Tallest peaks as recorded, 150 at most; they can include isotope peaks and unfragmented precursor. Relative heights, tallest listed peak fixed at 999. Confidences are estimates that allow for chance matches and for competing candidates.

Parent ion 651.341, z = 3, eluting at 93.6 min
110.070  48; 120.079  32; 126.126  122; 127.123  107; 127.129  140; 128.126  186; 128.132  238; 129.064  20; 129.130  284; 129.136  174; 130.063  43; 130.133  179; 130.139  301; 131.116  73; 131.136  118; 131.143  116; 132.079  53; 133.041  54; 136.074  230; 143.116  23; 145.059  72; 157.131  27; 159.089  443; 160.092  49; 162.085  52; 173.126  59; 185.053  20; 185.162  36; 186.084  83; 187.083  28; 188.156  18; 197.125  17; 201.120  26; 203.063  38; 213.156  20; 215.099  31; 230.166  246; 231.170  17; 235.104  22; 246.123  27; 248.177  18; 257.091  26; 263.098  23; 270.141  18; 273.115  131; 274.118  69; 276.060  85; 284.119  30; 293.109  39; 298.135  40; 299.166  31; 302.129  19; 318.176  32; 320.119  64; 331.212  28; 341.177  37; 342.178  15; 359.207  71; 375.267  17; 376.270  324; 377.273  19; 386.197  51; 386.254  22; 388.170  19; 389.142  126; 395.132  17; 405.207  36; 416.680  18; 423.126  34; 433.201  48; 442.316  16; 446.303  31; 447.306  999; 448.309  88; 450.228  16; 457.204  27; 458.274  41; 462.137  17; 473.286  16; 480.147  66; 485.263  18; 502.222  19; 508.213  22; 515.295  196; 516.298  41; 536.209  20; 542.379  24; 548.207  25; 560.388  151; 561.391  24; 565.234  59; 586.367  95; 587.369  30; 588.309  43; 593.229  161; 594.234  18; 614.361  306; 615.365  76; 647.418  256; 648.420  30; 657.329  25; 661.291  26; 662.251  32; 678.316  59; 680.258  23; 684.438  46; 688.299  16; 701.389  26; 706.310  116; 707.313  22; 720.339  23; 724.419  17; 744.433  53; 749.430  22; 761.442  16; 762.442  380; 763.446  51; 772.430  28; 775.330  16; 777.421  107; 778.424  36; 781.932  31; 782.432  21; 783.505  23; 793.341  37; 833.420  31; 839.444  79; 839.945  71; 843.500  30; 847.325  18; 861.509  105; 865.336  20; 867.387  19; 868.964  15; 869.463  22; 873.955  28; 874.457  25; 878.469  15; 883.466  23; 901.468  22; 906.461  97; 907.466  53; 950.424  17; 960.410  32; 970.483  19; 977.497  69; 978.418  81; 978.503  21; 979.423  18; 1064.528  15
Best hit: LC(+57.02)DFGISGQLVDSIAK(+229.16) - confident
PTMs: carbamidomethylation on C2 and a TMT 6/10/11-plex tag on K16
Chemical formula: C83[13C]4H143N20[15N]O27S
Calculated monoisotopic mass: 1951.0288 Da
Share of listed intensity explained: 59%
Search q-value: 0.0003
Species: Mus musculus
Order not fixed by the main ion series: L1-D3, G8-Q9
Fragment annotation:
ion	m/z
y1	376.27
y2	447.31
y3	560.39
y4	647.42
y5	762.44
y6	861.51
b3	389.14
b4	536.21
b5	593.23
b6	706.31
b7	793.34
b9	978.42
y3-18	542.38
y5-18	744.43
y6-18	843.50
b6-18	688.30
b7-18	775.33
b9-18	960.41
a2	246.12
a4	508.21
a5	565.23
a6	678.32
a9	950.42
int. SGQ	273.12
int. VDS-18	284.12
int. GQL	299.17
int. VDS	302.13
int. FGI	318.18
int. DFG	320.12
int. ISGQ	386.20
int. FGIS	405.21
int. C(+57.02)DF	423.13
int. DFGI	433.20
int. C(+57.02)DFG	480.15
immonium F	120.08
immonium C(cam)	133.04
cleaved tag	230.17
tag reporter	126.13
tag reporter	127.12
tag reporter	127.13
tag reporter	128.13
tag reporter	128.13
tag reporter	129.13
tag reporter	129.14
tag reporter	130.13
tag reporter	130.14
tag reporter	131.14
tag reporter	131.14
cleaved tag+i	231.17
y1+i	377.27
y2+i	448.31
y3+i	561.39
b5+i	594.23
y4+i	648.42
b6+i	707.31
y5+i	763.45
b9+i	979.42

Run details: Species of origin: Mus musculus. Recorded for this sample: run type: fraction series; material: striatum; mixed conditions: vehicle + L-dopa and sitagliptin + L-dopa; fraction: fraction 01. Digest: trypsin. The instrument was Orbitrap Exploris 240, and the fragmentation method was HCD.